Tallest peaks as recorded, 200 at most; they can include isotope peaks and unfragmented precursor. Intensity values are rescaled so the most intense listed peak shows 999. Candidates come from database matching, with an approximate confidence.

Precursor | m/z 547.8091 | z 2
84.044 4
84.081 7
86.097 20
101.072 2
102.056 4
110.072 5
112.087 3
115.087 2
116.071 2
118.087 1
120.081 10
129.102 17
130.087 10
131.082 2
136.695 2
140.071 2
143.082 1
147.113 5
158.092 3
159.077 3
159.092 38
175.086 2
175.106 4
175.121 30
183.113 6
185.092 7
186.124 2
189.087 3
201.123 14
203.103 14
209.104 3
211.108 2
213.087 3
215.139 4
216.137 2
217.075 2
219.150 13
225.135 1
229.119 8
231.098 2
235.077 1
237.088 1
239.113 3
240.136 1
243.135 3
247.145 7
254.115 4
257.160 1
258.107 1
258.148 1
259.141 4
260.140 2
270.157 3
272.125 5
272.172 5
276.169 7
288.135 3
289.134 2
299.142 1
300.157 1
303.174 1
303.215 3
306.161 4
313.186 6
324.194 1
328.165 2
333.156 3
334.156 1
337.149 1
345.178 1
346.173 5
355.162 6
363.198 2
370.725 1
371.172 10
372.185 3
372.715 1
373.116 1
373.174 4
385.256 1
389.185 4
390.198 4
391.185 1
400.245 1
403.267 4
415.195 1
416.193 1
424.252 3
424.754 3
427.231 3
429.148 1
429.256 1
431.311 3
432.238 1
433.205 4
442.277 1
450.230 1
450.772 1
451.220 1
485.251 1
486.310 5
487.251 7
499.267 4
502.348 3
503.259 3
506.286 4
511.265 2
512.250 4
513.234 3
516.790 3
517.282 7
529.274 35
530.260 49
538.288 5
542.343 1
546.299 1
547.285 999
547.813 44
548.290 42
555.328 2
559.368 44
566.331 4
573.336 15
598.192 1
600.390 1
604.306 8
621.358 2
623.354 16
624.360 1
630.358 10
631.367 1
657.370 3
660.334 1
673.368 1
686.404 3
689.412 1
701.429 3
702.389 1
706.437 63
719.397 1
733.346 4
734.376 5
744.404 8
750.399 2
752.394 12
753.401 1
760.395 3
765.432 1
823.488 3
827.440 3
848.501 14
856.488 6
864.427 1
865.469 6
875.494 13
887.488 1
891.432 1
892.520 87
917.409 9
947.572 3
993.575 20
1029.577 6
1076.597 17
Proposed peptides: {"TTWFGAKKR": 0.99}
Elemental formula: C51H79N15O12
Precursor error: +0.4 ppm
Intensity explained: 20%
Bond coverage: 8 of 8
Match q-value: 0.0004
Source protein: Small subunit processome component 20 homolog (UTP20, O75691)
Protein positions: 2370-2378
Species: Homo sapiens
Precursor neutral mass: 1093.604 Da
Residues the ladder does not order: none
Assigned peaks: 84.081 is immonium K-NH3; 112.087 is immonium R-NH3; 120.081 is immonium F; 158.092 is y(1)-NH3+; 159.092 is immonium W; 175.106 is a(2)+; 175.121 is y(1)+; 185.092 is b(2)-H2O+; 203.103 is b(2)+; 257.160 is GAK internal; 303.215 is y(2)+; 371.172 is b(3)-H2O+; 385.256 is GAKK internal; 389.185 is b(3)+; 431.311 is y(3)+; 502.348 is y(4)+; 542.343 is y(5)-NH3+; 547.813 is precursor++; 559.368 is y(5)+; 689.412 is y(6)-NH3+; 706.437 is y(6)+; 875.494 is y(7)-NH3+; 892.520 is y(7)+; 993.575 is y(8)+

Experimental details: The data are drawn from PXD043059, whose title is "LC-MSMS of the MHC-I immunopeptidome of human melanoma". Sample origin: Homo sapiens. Recorded for this sample: extract: MHC class I immunoprecipitated peptides. Proteolytic digestion was not part of the sample preparation. Spectra were acquired on orbitrap.